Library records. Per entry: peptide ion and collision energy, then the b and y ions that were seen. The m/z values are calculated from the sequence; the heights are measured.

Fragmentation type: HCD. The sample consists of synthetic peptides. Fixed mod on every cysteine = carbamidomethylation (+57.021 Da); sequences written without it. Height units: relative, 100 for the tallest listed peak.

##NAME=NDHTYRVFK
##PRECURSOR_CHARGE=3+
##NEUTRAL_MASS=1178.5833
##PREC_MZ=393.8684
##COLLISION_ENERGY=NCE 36
| mass | Rel. Int. | Annotation |
| ----- | ----- | ----- |
| 147.113 | 84.1 | y1 |
| 184.072 | 30.7 | b3^2 |
| 230.077 | 4.9 | b2 |
| 294.181 | 52.7 | y2 |
| 356.711 | 15.4 | y5^2 |
| 393.250 | 13.5 | y3 |
| 394.178 | 36.7 | b6^2 |
| 407.235 | 29.6 | y6^2 |
| 443.712 | 5.5 | b7^2 |
| 475.764 | 11.8 | y7^2 |
| 549.351 | 25.3 | y4 |
| 712.414 | 70.2 | y5 |
| 787.348 | 4.1 | b6 |
| 813.462 | 100.0 | y6 |

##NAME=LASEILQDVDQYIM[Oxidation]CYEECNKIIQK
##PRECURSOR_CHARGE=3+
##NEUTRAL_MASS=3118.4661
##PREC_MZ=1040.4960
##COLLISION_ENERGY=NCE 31
| mass | Rel. Int. | Annotation |
| ----- | ----- | ----- |
| 147.113 | 13.7 | y1 |
| 185.128 | 54.3 | b2 |
| 272.160 | 30.2 | b3 |
| 275.171 | 33.3 | y2 |
| 388.255 | 43.4 | y3 |
| 401.203 | 100.0 | b4 |
| 501.340 | 17.6 | y4 |
| 514.287 | 53.8 | b5 |
| 627.371 | 13.2 | b6 |
| 742.847 | 7.0 | y11^2 |
| 816.365 | 13.6 | y12^2 |
| 870.457 | 8.2 | b8 |
| 903.508 | 19.5 | y7 |
| 954.439 | 6.4 | y14^2 |
| 1032.551 | 21.7 | y8 |
| 1075.981 | 8.7 | y16^2 |
| 1161.593 | 16.1 | y9 |
| 1183.029 | 19.3 | y18^2 |
| 1247.058 | 16.2 | y19^2 |
| 1303.600 | 21.6 | y20^2 |
| 1484.687 | 13.5 | y11 |
| 1631.723 | 15.5 | y12 |

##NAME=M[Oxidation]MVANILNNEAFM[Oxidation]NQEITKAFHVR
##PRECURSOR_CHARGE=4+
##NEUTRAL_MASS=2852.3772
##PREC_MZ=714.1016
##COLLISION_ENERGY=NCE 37
| mass | Rel. Int. | Annotation |
| ----- | ----- | ----- |
| 175.119 | 95.3 | y1 |
| 274.187 | 13.0 | y2 |
| 279.083 | 48.8 | b2 |
| 378.152 | 22.4 | b3 |
| 411.246 | 46.0 | y3 |
| 449.189 | 18.6 | b4 |
| 558.315 | 48.3 | y4 |
| 563.232 | 62.5 | b5 |
| 676.316 | 100.0 | b6 |
| 745.383 | 17.2 | y12^2 |
| 757.447 | 19.0 | y6 |
| 818.917 | 16.4 | y13^2 |
| 854.435 | 20.6 | y14^2 |
| 858.494 | 78.2 | y7 |
| 971.578 | 64.7 | y8 |
| 1100.621 | 54.9 | y9 |
| 1228.680 | 19.0 | y10 |
| 1342.723 | 21.8 | y11 |

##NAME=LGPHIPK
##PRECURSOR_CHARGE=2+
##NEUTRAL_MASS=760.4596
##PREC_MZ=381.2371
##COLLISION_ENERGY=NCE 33
| mass | Rel. Int. | Annotation |
| ----- | ----- | ----- |
| 147.113 | 42.5 | y1 |
| 171.113 | 20.8 | b2 |
| 244.166 | 65.3 | y2 |
| 247.658 | 13.2 | y4^2 |
| 268.166 | 4.1 | b3 |
| 296.184 | 86.3 | y5^2 |
| 324.695 | 64.6 | y6^2 |
| 357.250 | 18.5 | y3 |
| 405.224 | 100.0 | b4 |
| 494.309 | 13.4 | y4 |
| 518.309 | 31.6 | b5 |
| 591.361 | 22.4 | y5 |
| 615.361 | 3.6 | b6 |
| 648.383 | 46.7 | y6 |

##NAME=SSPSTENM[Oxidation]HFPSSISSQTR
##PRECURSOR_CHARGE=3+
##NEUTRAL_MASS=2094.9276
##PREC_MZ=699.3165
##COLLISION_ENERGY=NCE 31
| mass | Rel. Int. | Annotation |
| ----- | ----- | ----- |
| 175.071 | 13.2 | b2 |
| 175.119 | 4.4 | y1 |
| 272.124 | 2.3 | b3 |
| 276.167 | 2.3 | y2 |
| 481.749 | 21.0 | y9^2 |
| 491.257 | 6.5 | y4 |
| 555.283 | 5.4 | y10^2 |
| 578.289 | 22.9 | y5 |
| 616.256 | 1.8 | b11^2 |
| 623.812 | 3.3 | y11^2 |
| 691.373 | 5.9 | y6 |
| 697.330 | 1.9 | y12^2 |
| 754.352 | 4.0 | y13^2 |
| 778.405 | 13.1 | y7 |
| 818.873 | 4.9 | y14^2 |
| 865.437 | 12.3 | y8 |
| 869.397 | 13.5 | y15^2 |
| 912.913 | 20.6 | y16^2 |
| 961.439 | 22.9 | y17^2 |
| 962.490 | 100.0 | y9 |
| 1109.559 | 12.7 | y10 |
| 1246.617 | 5.0 | y11 |

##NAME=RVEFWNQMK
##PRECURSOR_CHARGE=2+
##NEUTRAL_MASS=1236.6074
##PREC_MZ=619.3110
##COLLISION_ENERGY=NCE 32
| mass | Rel. Int. | Annotation |
| ----- | ----- | ----- |
| 147.113 | 51.8 | y1 |
| 256.177 | 6.2 | b2 |
| 278.153 | 53.5 | y2 |
| 359.687 | 28.7 | b5^2 |
| 385.219 | 32.7 | b3 |
| 406.212 | 9.4 | y3 |
| 416.709 | 26.8 | b6^2 |
| 427.205 | 4.7 | y6^2 |
| 480.738 | 18.9 | b7^2 |
| 520.255 | 15.4 | y4 |
| 532.288 | 67.8 | b4 |
| 546.258 | 2.1 | b8^2 |
| 706.334 | 5.9 | y5 |
| 718.367 | 70.3 | b5 |
| 832.410 | 100.0 | b6 |
| 853.403 | 7.9 | y6 |
| 960.469 | 98.9 | b7 |
| 982.445 | 5.1 | y7 |
| 1081.514 | 4.5 | y8 |
| 1091.509 | 36.1 | b8 |

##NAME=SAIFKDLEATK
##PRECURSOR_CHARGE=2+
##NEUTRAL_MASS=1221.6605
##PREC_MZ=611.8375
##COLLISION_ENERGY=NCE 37
| mass | Rel. Int. | Annotation |
| ----- | ----- | ----- |
| 147.113 | 59.8 | y1 |
| 159.076 | 68.7 | b2 |
| 248.160 | 55.0 | y2 |
| 272.160 | 78.7 | b3 |
| 319.198 | 49.8 | y3 |
| 402.727 | 17.7 | y7^2 |
| 419.229 | 5.4 | b4 |
| 448.240 | 31.0 | y4 |
| 476.261 | 36.5 | y8^2 |
| 532.803 | 16.4 | y9^2 |
| 547.324 | 3.3 | b5 |
| 561.324 | 47.0 | y5 |
| 568.322 | 8.5 | y10^2 |
| 662.351 | 17.5 | b6 |
| 676.351 | 100.0 | y6 |
| 775.435 | 7.7 | b7 |
| 804.446 | 89.4 | y7 |
| 904.477 | 7.5 | b8 |
| 951.515 | 99.0 | y8 |
| 975.515 | 4.1 | b9 |
| 1064.599 | 14.3 | y9 |
| 1076.562 | 0.7 | b10 |

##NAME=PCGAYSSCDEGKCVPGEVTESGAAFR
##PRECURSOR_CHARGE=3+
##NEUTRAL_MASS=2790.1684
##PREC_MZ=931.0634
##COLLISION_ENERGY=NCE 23
| mass | Rel. Int. | Annotation |
| ----- | ----- | ----- |
| 175.119 | 3.5 | y1 |
| 258.091 | 18.5 | b2 |
| 315.112 | 5.7 | b3 |
| 386.149 | 18.9 | b4 |
| 521.283 | 3.1 | y5 |
| 549.213 | 14.3 | b5 |
| 608.315 | 6.8 | y6 |
| 610.799 | 47.8 | y12^2 |
| 636.245 | 6.9 | b6 |
| 660.333 | 3.2 | y13^2 |
| 723.277 | 4.7 | b7 |
| 736.766 | 22.7 | b13^2 |
| 786.300 | 64.9 | b14^2 |
| 804.396 | 5.0 | y15^2 |
| 832.907 | 9.7 | y16^2 |
| 834.826 | 3.3 | b15^2 |
| 838.405 | 20.5 | y8 |
| 897.428 | 12.3 | y17^2 |
| 927.858 | 8.6 | b17^2 |
| 937.474 | 10.6 | y9 |
| 977.392 | 11.8 | b18^2 |
| 998.334 | 10.8 | b9 |
| 1034.957 | 4.8 | y19^2 |
| 1066.516 | 4.5 | y10 |
| 1078.473 | 10.1 | y20^2 |
| 1121.989 | 18.1 | y21^2 |
| 1123.538 | 7.0 | y11 |
| 1127.377 | 6.4 | b10 |
| 1203.521 | 16.1 | y22^2 |
| 1220.591 | 100.0 | y12 |
| 1239.039 | 4.7 | y23^2 |
| 1267.550 | 22.4 | y24^2 |
| 1319.659 | 5.6 | y13 |
| 1347.565 | 3.6 | y25^2 |
| 1571.592 | 9.7 | b14 |

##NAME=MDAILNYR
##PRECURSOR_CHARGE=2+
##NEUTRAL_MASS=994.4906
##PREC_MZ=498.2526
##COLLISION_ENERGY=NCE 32
| mass | Rel. Int. | Annotation |
| ----- | ----- | ----- |
| 175.119 | 8.8 | y1 |
| 247.075 | 66.7 | b2 |
| 283.158 | 0.3 | y4^2 |
| 318.112 | 53.5 | b3 |
| 338.182 | 6.1 | y2 |
| 339.700 | 0.8 | y5^2 |
| 431.196 | 2.7 | b4 |
| 452.225 | 24.4 | y3 |
| 565.309 | 100.0 | y4 |
| 678.393 | 36.4 | y5 |
| 749.430 | 69.5 | y6 |
| 864.457 | 60.6 | y7 |